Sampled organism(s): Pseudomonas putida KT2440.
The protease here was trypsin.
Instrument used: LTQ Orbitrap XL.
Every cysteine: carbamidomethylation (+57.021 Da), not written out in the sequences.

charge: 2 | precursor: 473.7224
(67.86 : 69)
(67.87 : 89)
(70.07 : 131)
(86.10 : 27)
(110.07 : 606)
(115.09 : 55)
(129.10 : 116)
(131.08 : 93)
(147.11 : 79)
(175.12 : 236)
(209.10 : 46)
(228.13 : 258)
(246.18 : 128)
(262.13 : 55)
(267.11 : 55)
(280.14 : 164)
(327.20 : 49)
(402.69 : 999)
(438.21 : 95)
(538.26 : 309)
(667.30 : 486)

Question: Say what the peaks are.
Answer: 175.12 = y1 +R | 538.26 = y4 +YAE | 667.30 = y5 +E | 402.69 = y6 2+ +H | 438.21 = y7 2+ +A | 280.14 = b3 +AAH | 262.13 = b3-H2O | 115.09 = a2 | 209.10 = int AH | 267.11 = int HE | 110.07 = H immonium

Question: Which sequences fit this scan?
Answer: AAHEYAER
Est. probability: 99%
Next best: none in contention

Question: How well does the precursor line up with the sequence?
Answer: The calculated m/z comes out at 473.7225, for an error of -0.2 ppm.